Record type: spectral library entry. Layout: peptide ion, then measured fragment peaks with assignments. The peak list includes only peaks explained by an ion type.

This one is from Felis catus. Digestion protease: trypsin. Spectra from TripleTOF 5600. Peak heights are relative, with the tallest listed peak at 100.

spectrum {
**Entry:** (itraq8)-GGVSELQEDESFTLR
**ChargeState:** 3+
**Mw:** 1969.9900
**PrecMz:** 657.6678
102.055|7.53 (imm E) / 158.092|6.99 (y1-NH3) / 175.120|28.59 (y1) / 199.072|11.92 (internal SE-H2O) / 217.083|11.87 (internal SE) /
245.077|8.51 (internal ED) / 271.177|7.75 (y2-NH3) / 288.203|11.24 (y2) / 362.232|19.97 (b1) / 389.251|10.64 (y3) /
419.252|50.05 (b2) / 490.327|24.45 (a3) / 518.321|46.26 (b3) / 536.319|11.33 (y4) / 587.347|21.28 (b4-H2O) /
605.336|17.64 (y5-H2O) / 605.363|20.65 (b4) / 623.351|31.84 (y5) / 716.378|10.18 (b5-H2O) / 734.390|100.00 (b5) /
735.366|6.83 (y6-NH3) / 752.393|32.42 (y6) / 847.471|11.18 (b6) / 867.420|20.65 (y7) / 978.454|6.77 (y8-H2O) /
996.457|20.76 (y8) / 1107.506|8.69 (y9-NH3) / 1124.535|7.60 (y9)
}
Estimated probability: 0.99